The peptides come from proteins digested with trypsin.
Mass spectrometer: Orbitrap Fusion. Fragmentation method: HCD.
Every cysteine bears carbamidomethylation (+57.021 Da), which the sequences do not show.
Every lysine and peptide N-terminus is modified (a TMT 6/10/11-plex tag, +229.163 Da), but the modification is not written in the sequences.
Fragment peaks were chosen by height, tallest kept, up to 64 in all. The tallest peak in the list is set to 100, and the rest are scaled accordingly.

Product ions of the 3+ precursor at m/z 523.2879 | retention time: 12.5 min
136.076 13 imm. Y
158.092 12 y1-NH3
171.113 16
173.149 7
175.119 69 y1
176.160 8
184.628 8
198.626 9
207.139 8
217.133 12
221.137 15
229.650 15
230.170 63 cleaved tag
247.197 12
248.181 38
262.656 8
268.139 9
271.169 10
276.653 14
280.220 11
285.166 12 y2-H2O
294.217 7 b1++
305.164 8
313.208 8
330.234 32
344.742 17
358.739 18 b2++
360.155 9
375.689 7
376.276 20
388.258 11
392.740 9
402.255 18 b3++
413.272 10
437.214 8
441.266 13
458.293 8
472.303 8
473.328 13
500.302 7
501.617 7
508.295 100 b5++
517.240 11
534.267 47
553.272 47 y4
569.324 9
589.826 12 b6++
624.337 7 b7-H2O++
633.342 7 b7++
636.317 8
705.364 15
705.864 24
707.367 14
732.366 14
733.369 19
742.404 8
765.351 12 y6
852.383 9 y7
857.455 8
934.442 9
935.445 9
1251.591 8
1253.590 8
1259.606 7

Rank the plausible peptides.
* KESPDYSQR (99%)

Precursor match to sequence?
The error is +0.7 ppm relative to the theoretical m/z of 523.2875.

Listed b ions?
b1, b2, b3, b5, b6 and b7.

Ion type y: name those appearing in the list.
y1, y4, y6 and y7.

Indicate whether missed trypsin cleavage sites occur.
Missed cleavages: 1; C-terminal to K1.